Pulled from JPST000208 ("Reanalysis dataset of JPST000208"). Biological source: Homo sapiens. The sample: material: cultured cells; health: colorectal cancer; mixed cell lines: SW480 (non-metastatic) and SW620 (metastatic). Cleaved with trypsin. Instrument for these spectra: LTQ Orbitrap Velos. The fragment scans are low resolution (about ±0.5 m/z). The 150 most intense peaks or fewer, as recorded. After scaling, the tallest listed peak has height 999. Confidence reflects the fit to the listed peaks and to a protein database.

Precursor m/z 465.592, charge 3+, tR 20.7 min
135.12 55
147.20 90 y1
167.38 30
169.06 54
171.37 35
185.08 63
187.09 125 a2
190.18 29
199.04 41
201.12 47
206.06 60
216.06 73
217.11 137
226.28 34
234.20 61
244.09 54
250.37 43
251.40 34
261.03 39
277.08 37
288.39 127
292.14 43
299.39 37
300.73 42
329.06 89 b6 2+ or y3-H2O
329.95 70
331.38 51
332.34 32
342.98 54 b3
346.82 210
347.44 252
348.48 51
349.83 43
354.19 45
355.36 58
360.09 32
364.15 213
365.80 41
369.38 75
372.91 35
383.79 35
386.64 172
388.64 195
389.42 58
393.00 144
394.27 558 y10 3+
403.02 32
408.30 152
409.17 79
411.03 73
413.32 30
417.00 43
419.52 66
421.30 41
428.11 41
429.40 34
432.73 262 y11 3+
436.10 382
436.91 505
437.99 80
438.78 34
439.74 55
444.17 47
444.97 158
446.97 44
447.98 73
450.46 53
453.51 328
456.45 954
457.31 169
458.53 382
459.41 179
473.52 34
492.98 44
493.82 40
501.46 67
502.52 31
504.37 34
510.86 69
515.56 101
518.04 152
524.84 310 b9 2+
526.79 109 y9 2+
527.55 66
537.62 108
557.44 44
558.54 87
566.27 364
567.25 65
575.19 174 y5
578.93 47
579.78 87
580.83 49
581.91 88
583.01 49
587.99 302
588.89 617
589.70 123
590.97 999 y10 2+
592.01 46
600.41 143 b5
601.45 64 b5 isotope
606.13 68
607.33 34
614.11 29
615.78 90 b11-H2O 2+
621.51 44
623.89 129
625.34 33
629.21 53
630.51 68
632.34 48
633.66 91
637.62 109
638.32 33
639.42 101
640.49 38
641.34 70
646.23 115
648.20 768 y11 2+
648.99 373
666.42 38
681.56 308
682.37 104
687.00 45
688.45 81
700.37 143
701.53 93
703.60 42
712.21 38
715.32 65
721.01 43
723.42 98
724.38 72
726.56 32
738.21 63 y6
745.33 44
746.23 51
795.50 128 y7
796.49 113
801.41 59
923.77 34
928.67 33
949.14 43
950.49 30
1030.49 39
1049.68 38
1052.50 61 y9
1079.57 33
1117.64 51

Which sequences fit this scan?
VDKEKGYIDLSK
Confidence in the match: secure

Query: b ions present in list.
b3, b5 and b9.

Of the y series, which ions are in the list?
y1, y5, y6, y7, y9, y10 and y11.